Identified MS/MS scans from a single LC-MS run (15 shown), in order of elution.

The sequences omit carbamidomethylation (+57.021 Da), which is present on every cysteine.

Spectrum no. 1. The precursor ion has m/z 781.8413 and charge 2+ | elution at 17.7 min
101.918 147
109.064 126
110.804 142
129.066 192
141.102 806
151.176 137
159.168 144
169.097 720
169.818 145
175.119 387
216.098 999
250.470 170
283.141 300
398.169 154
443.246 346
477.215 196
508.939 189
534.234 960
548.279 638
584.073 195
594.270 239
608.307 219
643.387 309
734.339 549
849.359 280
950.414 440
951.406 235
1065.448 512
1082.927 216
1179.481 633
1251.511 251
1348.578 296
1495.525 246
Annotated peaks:
175.119,y1
548.279,y5
734.339,y7
849.359,y8
950.414,y9
1065.448,y10
1179.481,y11
216.098,b2
283.141,internal NPA
398.169,internal PAND
Rank 1: TNPANDTDADQTGSR
Assignment confidence: secure
Measured neutral mass: 1561.668 Da

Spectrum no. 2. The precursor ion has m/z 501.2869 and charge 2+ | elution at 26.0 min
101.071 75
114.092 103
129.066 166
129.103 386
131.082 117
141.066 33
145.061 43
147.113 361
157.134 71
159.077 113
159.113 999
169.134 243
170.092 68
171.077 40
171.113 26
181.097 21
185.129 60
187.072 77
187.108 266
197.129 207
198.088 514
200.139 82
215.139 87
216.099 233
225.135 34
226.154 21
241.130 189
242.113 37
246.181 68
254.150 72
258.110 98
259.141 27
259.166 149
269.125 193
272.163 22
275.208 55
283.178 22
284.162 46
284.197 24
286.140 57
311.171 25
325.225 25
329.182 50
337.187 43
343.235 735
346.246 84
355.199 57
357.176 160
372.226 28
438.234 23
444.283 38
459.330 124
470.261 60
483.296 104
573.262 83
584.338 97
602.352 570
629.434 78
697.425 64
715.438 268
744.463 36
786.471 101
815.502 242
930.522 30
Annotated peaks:
147.113,y1
246.181,y2
343.235,y3
444.283,y4
602.352,y6
715.438,y7
786.471,y8
930.522,y10
129.066,b2
216.099,b3
129.103,y1-H2O
325.225,y3-H2O
483.296,y5-H2O
584.338,y6-H2O
697.425,y7-H2O
198.088,b3-H2O
269.125,b4-H2O
101.071,a2
131.082,internal SA-CO
141.066,internal SA-H2O
145.061,internal GS
157.134,internal AL-CO
159.077,internal SA
169.134,internal PV-CO
185.129,internal AL
197.129,internal PV
215.139,internal LT
254.150,internal SAL-H2O
272.163,internal SAL
329.182,internal GSAL
355.199,internal GTPV
357.176,internal TGTP
Rank 1: AGSALTGTPVK
Assignment confidence: secure
Measured neutral mass: 1000.559 Da
Probable co-eluting peptide: SVADAVIAKK (2+), giving b2 187.108, y2 275.208, y3 346.246, y4 459.330, y6 629.434, y7 744.463, y8 815.502

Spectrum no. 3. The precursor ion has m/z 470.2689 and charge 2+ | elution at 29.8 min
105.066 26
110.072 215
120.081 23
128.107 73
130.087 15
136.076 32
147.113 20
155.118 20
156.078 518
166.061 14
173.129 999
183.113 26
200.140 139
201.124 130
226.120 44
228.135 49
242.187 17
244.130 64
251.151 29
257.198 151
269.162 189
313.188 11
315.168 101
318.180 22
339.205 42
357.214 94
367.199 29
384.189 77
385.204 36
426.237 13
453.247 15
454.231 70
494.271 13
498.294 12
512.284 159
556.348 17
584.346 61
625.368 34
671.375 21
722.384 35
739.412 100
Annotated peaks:
156.078,y1
269.162,y2
384.189,y3
512.284,y4
625.368,y5
313.188,y5++
739.412,y6
201.124,b2
315.168,b3
556.348,b5
671.375,b6
251.151,y2-H2O
494.271,y4-H2O
722.384,y6-NH3
183.113,b2-H2O
173.129,a2
200.140,internal IN-CO
228.135,internal IN
242.187,internal IK
244.130,internal KD
357.214,internal IKD
110.072,H immonium
Rank 1: SINIKDIH
Assignment confidence: secure
Measured neutral mass: 938.523 Da

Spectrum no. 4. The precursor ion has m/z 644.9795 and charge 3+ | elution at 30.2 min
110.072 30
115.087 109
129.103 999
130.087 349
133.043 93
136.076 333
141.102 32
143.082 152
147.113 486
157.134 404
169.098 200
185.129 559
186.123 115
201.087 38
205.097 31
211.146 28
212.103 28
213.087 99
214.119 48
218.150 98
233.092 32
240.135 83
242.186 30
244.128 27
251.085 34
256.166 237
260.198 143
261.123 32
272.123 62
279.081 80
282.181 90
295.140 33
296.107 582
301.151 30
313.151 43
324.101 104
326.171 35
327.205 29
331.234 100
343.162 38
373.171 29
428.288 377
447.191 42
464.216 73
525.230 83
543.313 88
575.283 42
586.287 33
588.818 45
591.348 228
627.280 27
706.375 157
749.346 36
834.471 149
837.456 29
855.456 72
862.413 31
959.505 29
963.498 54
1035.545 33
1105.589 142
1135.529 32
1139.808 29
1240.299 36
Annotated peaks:
147.113,y1
218.150,y2
331.234,y3
543.313,y5
855.456,y8
324.101,b2
129.103,y1-H2O
130.087,y1-NH3
133.043,a1
296.107,a2
295.140,internal PTN-H2O
301.151,internal GKD
313.151,internal PTN
326.171,internal PDI
464.216,internal YGKD
525.230,internal PTNPD
136.076,Y immonium
Rank 1: CYYGKDYKPTNPDIAK
Assignment confidence: probable
Measured neutral mass: 1931.917 Da
Probable co-eluting peptide: IAAAEKDYPALK (2+), giving b2 185.129, b3 256.166, y2 260.198, b4 327.205, y4 428.288, y5 591.348, y6 706.375, y7 834.471, y10 1105.589

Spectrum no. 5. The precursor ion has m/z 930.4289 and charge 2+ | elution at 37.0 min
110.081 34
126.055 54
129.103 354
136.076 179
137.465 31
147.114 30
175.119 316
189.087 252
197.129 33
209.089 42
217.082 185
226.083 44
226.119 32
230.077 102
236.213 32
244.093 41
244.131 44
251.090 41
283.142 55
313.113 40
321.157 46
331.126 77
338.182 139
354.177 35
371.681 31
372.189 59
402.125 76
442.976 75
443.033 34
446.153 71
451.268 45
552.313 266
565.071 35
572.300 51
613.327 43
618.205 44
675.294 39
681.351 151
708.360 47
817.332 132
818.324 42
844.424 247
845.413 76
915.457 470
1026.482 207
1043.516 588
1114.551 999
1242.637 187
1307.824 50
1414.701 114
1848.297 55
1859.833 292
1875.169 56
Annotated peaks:
175.119,y1
338.182,y2
451.268,y3
552.313,y4
681.351,y5
844.424,y6
915.457,y7
1043.516,y8
1114.551,y9
1242.637,y10
1414.701,y12
217.082,b2
331.126,b3
446.153,b4
618.205,b6
817.332,b8
321.157,y2-NH3
1026.482,y8-NH3
313.113,b3-H2O
189.087,a2
1859.833,prec
226.083,internal EN-H2O
230.077,internal ND
244.093,internal EN
244.131,internal DK
372.189,internal GDKA
402.125,internal NDGD
136.076,Y immonium
Rank 1: SENDGDKAQAYETLYR
Assignment confidence: secure
Measured neutral mass: 1858.843 Da

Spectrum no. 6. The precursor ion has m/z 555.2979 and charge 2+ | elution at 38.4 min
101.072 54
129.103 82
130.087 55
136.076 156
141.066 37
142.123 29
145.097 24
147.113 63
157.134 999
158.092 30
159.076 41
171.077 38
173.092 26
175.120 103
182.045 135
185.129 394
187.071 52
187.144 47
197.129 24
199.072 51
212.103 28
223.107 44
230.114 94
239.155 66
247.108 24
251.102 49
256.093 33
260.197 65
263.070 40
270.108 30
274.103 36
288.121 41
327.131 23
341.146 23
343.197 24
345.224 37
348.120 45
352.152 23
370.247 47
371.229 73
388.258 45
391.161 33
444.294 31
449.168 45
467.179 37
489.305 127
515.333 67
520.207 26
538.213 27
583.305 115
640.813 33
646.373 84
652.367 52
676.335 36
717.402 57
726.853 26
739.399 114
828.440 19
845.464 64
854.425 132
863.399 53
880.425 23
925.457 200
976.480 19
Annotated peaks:
147.113,y1
260.197,y2
388.258,y3
489.305,y4
652.367,y5
739.399,y6
854.425,y7
925.457,y8
185.129,b2
129.103,y1-H2O
130.087,y1-NH3
370.247,y3-H2O
371.229,y3-NH3
157.134,a2
159.076,internal AD-CO
187.071,internal AD
212.103,internal TQ-H2O
223.107,internal SY-CO
230.114,internal TQ
251.102,internal SY
256.093,internal ADS-H2O
274.103,internal ADS
343.197,internal TQL
352.152,internal SYT
467.179,internal DSYT
101.072,Q immonium
136.076,Y immonium
Rank 1: ALADSYTQLK
Assignment confidence: secure
Measured neutral mass: 1108.581 Da
Probable co-eluting peptide: DM(ox)QAMAVGLR (2+), giving y1 175.120, b2 263.070, y3 345.224, y4 444.294, y5 515.333, y6 646.373, y8 845.464

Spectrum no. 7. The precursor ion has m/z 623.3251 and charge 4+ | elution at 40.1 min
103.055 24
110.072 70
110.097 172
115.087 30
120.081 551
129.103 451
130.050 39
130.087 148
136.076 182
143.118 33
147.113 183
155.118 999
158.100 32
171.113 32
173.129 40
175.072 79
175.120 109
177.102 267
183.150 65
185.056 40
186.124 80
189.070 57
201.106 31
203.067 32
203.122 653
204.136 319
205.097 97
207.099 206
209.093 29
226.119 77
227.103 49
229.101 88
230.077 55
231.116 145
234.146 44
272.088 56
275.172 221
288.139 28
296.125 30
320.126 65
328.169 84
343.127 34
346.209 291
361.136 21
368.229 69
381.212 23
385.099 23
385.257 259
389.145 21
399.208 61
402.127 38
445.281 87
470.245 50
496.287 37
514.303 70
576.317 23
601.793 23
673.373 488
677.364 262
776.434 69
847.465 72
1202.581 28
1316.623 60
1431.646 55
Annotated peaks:
175.120,y1
385.257,y3
514.303,y4
677.364,y5
776.434,y6
847.465,y7
203.067,b2
361.136,b4
368.229,y3-NH3
496.287,y4-H2O
185.056,b2-H2O
272.088,b3-H2O
343.127,b4-H2O
175.072,a2
136.076,Y immonium
Rank 1: DSSALDKKDEKPESIAVYEPIR
Assignment confidence: probable
Measured neutral mass: 2489.271 Da
Probable co-eluting peptide: VMGFDNGDDNKPMVAAGK (3+), giving y1 147.113, y2 204.136, b2 231.116, y3 275.172, b3 288.139, y4 346.209, y5 445.281, y6 576.317, y7 673.373, y12 1202.581, y13 1316.623

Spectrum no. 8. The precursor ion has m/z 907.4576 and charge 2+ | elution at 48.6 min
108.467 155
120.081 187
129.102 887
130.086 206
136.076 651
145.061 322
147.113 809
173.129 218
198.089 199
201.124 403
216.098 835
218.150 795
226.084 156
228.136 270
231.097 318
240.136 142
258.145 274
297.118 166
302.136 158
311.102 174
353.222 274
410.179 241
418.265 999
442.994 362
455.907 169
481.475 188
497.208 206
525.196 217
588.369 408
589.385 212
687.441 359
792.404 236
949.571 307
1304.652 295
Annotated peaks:
147.113,y1
218.150,y2
418.265,y4
588.369,y6
687.441,y7
949.571,y9
145.061,b2
129.102,y1-H2O
130.086,y1-NH3
201.124,y2-NH3
198.089,internal TN-H2O
216.098,internal TN
497.208,internal SM(ox)YV
136.076,Y immonium
Rank 1: SGTNEAASM(ox)YVVGITVAK
Assignment confidence: probable
Measured neutral mass: 1812.901 Da

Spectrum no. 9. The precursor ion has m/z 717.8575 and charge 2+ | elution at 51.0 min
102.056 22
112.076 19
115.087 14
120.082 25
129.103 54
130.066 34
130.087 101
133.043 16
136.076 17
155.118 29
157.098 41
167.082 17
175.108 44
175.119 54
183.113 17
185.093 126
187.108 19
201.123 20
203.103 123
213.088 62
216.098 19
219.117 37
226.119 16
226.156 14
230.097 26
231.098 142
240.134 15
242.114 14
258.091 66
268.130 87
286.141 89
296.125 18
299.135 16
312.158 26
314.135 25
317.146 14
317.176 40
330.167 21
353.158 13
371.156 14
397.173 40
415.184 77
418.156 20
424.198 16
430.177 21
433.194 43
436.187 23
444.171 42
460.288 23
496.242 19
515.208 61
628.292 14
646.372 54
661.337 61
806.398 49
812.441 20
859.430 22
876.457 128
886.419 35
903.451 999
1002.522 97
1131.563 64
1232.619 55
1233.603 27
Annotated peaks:
175.119,y1
460.288,y4
646.372,y5
806.398,y6
903.451,y7
1002.522,y8
1131.563,y9
1232.619,y10
203.103,b2
433.194,b4
886.419,y7-NH3
185.093,b2-H2O
286.141,b3-H2O
415.184,b4-H2O
175.108,a2
213.088,internal TE-H2O
230.097,internal PC-CO
231.098,internal TE
258.091,internal PC
312.158,internal TEV-H2O
330.167,internal TEV
418.156,internal CWA
444.171,internal PCW
515.208,internal PCWA
628.292,internal PCWAL
102.056,E immonium
133.043,C(cam) immonium
Rank 1: TTTEVPCWALTR
Assignment confidence: secure
Measured neutral mass: 1433.700 Da

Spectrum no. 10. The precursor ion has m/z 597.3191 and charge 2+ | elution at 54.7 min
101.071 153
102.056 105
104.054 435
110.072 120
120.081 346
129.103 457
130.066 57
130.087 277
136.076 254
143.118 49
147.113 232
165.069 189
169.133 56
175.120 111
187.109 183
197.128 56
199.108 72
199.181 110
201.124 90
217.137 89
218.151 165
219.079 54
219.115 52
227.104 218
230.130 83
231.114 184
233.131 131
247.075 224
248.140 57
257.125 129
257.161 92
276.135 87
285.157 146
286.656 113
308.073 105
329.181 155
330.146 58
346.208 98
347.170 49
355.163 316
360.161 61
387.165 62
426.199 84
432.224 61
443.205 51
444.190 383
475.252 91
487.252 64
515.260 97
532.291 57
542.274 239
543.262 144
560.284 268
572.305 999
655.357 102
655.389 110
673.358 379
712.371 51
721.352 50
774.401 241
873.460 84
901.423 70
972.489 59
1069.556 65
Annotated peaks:
147.113,y1
218.151,y2
308.073,b2
129.103,y1-H2O
130.087,y1-NH3
201.124,y2-NH3
444.190,b4-CH4SO
102.056,E immonium
104.054,M immonium
Rank 1: M(ox)CLSIIELAK
Assignment confidence: probable
Measured neutral mass: 1192.624 Da
Probable co-eluting peptide: QFAGGVIMDVTTPEQAK (3+), giving b2 276.135, y3 346.208, b3 347.170, y4 475.252, b6 560.284, y5 572.305, y7 774.401

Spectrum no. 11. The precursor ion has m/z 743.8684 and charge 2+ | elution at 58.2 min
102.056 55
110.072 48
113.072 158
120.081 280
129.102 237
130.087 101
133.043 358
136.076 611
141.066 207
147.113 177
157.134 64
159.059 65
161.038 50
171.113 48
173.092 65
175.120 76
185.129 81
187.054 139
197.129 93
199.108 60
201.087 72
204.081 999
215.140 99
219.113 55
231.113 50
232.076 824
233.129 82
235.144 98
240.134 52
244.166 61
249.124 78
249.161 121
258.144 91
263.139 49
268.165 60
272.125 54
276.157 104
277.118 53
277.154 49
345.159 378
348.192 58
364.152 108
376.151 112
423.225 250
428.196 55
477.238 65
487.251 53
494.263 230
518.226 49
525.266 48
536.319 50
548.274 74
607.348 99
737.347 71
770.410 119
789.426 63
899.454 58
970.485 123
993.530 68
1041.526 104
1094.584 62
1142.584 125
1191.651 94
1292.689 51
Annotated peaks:
147.113,y1
276.157,y2
423.225,y3
494.263,y4
607.348,y5
770.410,y6
899.454,y7
970.485,y8
1041.526,y9
1142.584,y10
232.076,b2
345.159,b3
129.102,y1-H2O
130.087,y1-NH3
258.144,y2-H2O
477.238,y4-NH3
428.196,b4-H2O
133.043,a1
204.081,a2
157.134,internal AL-CO
173.092,internal TA
185.129,internal AL
197.129,internal LT-H2O
201.087,internal AE
215.140,internal LT
219.113,internal AF
249.124,internal FE-CO
249.161,internal YL-CO
272.125,internal AAE
277.118,internal FE
277.154,internal YL
348.192,internal YLA
364.152,internal AEY
102.056,E immonium
120.081,F immonium
136.076,Y immonium
Rank 1: CALTAAEYLAFEK
Assignment confidence: secure
Measured neutral mass: 1485.722 Da

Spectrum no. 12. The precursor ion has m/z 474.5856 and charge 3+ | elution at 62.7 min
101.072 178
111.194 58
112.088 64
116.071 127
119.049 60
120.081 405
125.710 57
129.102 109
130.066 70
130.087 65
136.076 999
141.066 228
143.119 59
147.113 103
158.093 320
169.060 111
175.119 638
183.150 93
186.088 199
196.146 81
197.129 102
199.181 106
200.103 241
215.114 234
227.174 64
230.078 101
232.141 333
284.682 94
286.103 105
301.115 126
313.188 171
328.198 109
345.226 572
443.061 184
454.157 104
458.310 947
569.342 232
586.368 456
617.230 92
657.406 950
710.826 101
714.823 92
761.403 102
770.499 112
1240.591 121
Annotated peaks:
175.119,y1
232.141,y2
345.226,y3
458.310,y4
586.368,y5
657.406,y6
186.088,b2
301.115,b3
215.114,y2-NH3
328.198,y3-NH3
569.342,y5-NH3
169.060,b2-NH3
158.093,a2
199.181,internal LL-CO
200.103,internal AQ
227.174,internal LL
230.078,internal ND
313.188,internal IAQ
101.072,Q immonium
112.088,R-NH3 immonium
136.076,Y immonium
Rank 1: ANDSTYIAQLLGR
Assignment confidence: secure
Measured neutral mass: 1420.735 Da

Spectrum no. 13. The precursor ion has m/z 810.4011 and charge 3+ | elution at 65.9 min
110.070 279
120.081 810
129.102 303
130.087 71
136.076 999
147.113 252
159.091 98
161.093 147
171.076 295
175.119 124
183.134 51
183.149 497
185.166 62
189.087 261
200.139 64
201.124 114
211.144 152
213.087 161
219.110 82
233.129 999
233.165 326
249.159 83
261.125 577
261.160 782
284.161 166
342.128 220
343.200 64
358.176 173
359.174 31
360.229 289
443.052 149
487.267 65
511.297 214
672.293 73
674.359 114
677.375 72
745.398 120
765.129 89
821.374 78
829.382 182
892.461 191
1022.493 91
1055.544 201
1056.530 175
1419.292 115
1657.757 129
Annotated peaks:
147.113,y1
511.297,y4
674.359,y5
745.398,y6
892.461,y7
1657.757,y13
829.382,y13++
189.087,b2
129.102,y1-H2O
130.087,y1-NH3
171.076,b2-H2O
284.161,b3-H2O
161.093,a2
183.149,internal LP-CO
201.124,internal SL
211.144,internal LP
213.087,internal PD
219.110,internal FA
233.129,internal PY-CO
261.125,internal PY
342.128,internal PDE
358.176,internal PYP
110.070,H immonium
120.081,F immonium
136.076,Y immonium
Rank 1: TSLPYPLPDENFYFAYHNIK
Assignment confidence: probable
Measured neutral mass: 2428.181 Da

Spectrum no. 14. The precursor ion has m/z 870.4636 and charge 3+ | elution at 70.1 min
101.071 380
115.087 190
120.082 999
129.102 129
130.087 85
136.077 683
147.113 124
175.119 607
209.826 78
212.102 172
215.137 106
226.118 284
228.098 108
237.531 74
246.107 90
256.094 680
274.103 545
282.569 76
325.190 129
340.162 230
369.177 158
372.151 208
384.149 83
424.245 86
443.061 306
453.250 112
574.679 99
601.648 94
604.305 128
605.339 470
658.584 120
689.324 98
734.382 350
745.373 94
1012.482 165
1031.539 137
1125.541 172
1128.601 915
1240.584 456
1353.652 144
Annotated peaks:
175.119,y1
604.305,y5
1031.539,y9
1128.601,y10
372.151,b3
689.324,b6
340.162,internal PQN
101.071,Q immonium
120.082,F immonium
Rank 1: NEQIGFVPQNLGALPNLTVSENVR
Assignment confidence: probable
Measured neutral mass: 2608.369 Da
Probable co-eluting peptide: DGTLIDLYDEPYGIR (2+), giving b3 274.103, y5 605.339, y6 734.382, y10 1240.584

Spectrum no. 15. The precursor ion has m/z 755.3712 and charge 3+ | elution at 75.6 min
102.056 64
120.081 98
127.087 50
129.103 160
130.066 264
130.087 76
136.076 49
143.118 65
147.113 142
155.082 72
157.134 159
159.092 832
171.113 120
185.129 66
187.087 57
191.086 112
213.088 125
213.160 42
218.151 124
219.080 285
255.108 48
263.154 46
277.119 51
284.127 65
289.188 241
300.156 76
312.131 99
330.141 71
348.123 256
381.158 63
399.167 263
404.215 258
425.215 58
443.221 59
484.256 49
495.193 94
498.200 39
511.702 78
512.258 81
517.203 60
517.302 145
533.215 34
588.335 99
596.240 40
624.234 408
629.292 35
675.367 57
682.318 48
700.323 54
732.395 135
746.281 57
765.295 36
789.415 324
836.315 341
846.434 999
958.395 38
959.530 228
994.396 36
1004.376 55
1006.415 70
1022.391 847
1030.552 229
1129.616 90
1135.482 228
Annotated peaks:
147.113,y1
218.151,y2
289.188,y3
404.215,y4
517.302,y5
588.335,y6
675.367,y7
732.395,y8
789.415,y9
846.434,y10
959.530,y11
1030.552,y12
1129.616,y13
219.080,b2
348.123,b3
495.193,b4
624.234,b5
836.315,b7
1022.391,b8
1135.482,b9
129.103,y1-H2O
130.087,y1-NH3
155.082,b2-CH4SO
284.127,b3-CH4SO
958.395,b8-CH4SO
1004.376,b8-H2O
191.086,a2
596.240,a5
994.396,a8
143.118,internal VA-CO
157.134,internal AI-CO
171.113,internal VA
185.129,internal AI
213.088,internal PD
213.160,internal IV
277.119,internal EF
300.156,internal ALD
399.167,internal PDW
102.056,E immonium
120.081,F immonium
159.092,W immonium
Rank 1: M(ox)AEFEPDWIVAIGGGSALDAAK
Assignment confidence: secure
Measured neutral mass: 2263.092 Da

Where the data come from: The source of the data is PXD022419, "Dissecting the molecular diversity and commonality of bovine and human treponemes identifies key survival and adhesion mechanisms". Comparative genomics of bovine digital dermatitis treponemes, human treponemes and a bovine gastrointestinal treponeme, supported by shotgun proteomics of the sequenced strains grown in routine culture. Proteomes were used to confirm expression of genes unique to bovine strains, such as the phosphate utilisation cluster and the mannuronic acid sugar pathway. Recorded for this sample: material: cell pellet. Protein digestion was performed with trypsin. Spectrometer: Q Exactive.